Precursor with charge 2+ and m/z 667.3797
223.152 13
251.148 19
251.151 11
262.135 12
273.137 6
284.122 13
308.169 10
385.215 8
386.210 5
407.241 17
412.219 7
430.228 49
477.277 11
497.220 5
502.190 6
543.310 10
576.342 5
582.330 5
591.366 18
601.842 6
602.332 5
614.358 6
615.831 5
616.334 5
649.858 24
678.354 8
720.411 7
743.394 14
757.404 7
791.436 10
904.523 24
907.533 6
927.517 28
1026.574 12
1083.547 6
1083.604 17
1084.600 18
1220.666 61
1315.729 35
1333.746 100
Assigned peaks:
- 262.135: y2 +DK
- 430.228: y4 +PA
- 543.310: y5 +L
- 614.358: y6 +A
- 743.394: y7 +E
- 927.517: y9 +AL
- 1026.574: y10 +V
- 1083.604: y11 +G
- 1220.666: y12 +H
- 251.151: b2 +LH
- 308.169: b3 +G
- 407.241: b4 +V
- 591.366: b6 +AL
- 720.411: b7 +E
- 791.436: b8 +A
- 904.523: b9 +L
- 412.219: y4-18
- 602.332: y12-17^2+
- 223.152: a2
- 1333.746: precursor
- 284.122: PAD internal
- 1084.600: y11 isotope
Hits:
#1 LHGVALEALPADK | almost certain
PTMs: none; Chemical formula: C60H100N16O18; Monoisotopic mass: 1332.7402 Da; Backbone bonds with an ion: 9 of 12; Neutral mass: 1332.745 Da

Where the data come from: The sample was prepared from Caulobacter vibrioides NA1000. The digest was prepared with trypsin. Mass spectrometer used: timsTOF Pro.